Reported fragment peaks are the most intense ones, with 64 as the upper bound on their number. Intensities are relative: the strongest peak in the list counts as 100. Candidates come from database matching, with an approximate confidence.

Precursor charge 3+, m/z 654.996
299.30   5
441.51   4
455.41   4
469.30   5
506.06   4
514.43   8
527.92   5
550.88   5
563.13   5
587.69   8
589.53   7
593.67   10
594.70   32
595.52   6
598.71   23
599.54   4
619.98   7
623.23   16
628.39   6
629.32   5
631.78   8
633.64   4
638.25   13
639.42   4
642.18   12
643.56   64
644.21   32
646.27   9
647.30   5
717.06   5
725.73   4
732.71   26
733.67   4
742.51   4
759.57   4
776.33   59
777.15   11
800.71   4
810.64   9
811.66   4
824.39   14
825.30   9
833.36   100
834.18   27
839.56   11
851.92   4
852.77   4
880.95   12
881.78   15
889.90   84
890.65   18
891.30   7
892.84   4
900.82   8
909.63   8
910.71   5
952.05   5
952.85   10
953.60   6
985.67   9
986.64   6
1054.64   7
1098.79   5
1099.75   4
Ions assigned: [(514.43, "y(4)"), (469.30, "y(8)(2+)"), (550.88, "y(9)(2+)"), (594.70, "y(10)(2+)"), (732.71, "y(12)(2+)"), (833.36, "y(14)(2+)"), (889.90, "y(15)(2+)"), (299.30, "b(3)"), (646.27, "b(6)-NH3"), (642.18, "y(5) or y(11)-H2O(2+)"), (776.33, "b(7) or y(13)(2+)"), (824.39, "y(14)-NH3(2+) or y(14)-H2O(2+)"), (647.30, "b(6)-NH3 M+1")]
Leading candidate: ANLNSYLSYHTGQPLER
ID confidence: confident
Modifications: none | Calculated monoisotopic mass: 1961.9595 Da | Matched intensity: 43% | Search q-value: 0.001 | Taxon: Selaginella moellendorffii | Measured neutral mass: 1961.966 Da

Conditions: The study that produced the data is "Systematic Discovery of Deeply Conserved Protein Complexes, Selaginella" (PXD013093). The sample material stems from Selaginella moellendorffii. Conditions of this sample: run type: fraction series; material: green tissue; extract: native protein extract, size exclusion chromatography; fraction: SEC fraction 20. Digestion: trypsin. MS instrument: Orbitrap Fusion Lumos. MS2 resolution: low (0.5 m/z tolerance).